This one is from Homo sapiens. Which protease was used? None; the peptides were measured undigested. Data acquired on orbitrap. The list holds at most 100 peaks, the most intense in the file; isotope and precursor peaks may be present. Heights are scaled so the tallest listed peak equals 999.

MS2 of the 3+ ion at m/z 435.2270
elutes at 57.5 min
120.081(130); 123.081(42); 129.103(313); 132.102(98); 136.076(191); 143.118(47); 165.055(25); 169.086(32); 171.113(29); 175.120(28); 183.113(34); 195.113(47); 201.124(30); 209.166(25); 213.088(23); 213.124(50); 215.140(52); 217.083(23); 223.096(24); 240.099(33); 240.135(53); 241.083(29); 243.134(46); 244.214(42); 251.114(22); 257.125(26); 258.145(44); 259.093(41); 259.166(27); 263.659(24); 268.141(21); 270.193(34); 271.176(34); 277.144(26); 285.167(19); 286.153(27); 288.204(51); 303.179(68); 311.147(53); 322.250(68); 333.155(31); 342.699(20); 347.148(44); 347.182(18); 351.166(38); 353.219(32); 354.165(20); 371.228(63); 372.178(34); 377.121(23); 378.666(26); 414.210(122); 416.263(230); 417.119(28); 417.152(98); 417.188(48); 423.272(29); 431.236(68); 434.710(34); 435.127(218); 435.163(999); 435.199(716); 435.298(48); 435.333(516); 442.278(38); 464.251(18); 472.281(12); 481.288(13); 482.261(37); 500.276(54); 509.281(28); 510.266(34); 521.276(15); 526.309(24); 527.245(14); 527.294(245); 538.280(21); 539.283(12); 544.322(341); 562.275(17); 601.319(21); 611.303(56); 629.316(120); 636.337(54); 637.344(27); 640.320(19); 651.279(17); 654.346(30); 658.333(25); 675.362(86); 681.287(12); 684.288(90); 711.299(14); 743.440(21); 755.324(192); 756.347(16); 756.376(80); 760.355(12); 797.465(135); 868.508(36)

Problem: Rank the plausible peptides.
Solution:
* KELEEMQQRL, probability 99%

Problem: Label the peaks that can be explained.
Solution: 132.102 y1 | 240.135 b2-H2O | 258.145 b2 | 270.193 y2-H2O | 271.176 y2-NH3 | 288.204 y2 | 353.219 b3-H2O | 354.165 internal ELE-H2O | 371.228 b3 | 372.178 internal ELE | 416.263 y3 | 472.281 a4 | 482.261 b4-H2O | 500.276 b4 | 526.309 y4-H2O | 527.294 y4-NH3 | 544.322 y4 | 601.319 a5 | 611.303 b5-H2O | 629.316 b5 | 658.333 y5-NH3 | 675.362 y5 | 760.355 b6

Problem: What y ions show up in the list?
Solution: y1, y2, y3, y4 and y5.